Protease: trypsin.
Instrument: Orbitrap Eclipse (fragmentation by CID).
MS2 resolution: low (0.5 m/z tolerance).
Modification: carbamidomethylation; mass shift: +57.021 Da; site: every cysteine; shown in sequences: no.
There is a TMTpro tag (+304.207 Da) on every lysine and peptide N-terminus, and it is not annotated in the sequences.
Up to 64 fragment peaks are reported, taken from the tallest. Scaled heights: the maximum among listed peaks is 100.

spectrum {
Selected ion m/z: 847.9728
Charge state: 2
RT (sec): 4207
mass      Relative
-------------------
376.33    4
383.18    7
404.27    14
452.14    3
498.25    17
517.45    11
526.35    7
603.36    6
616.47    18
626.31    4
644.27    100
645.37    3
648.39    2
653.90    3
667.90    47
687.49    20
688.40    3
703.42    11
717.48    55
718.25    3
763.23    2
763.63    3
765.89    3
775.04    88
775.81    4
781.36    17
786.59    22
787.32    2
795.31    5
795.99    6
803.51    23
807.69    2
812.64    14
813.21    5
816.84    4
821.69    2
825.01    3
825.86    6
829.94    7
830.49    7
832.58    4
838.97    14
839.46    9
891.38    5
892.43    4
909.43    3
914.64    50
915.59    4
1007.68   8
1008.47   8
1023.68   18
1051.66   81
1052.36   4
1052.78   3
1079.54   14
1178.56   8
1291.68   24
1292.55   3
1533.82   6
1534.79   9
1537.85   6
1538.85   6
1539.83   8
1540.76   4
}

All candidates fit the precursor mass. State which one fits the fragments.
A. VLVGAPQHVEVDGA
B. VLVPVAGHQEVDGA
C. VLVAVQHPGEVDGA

Option C.

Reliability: 99%
Annotated peaks: 376.33 -> a1, 404.27 -> b1, 517.45 -> b2, 616.47 -> b3, 626.31 -> y7-H2O, 644.27 -> y7, 645.37 -> y7+i, 667.90 -> b10²⁺, 687.49 -> b4, 688.40 -> b4+i, 717.48 -> b11²⁺, 775.04 -> b12²⁺, 781.36 -> y8, 786.59 -> b5, 803.51 -> b13²⁺, 838.97 -> precursor-H2O²⁺, 891.38 -> y9-H2O, 909.43 -> y9, 914.64 -> b6, 915.59 -> b6+i, 1008.47 -> y10, 1023.68 -> a7, 1051.66 -> b7, 1079.54 -> y11, 1178.56 -> y12, 1291.68 -> y13, 1292.55 -> y13+i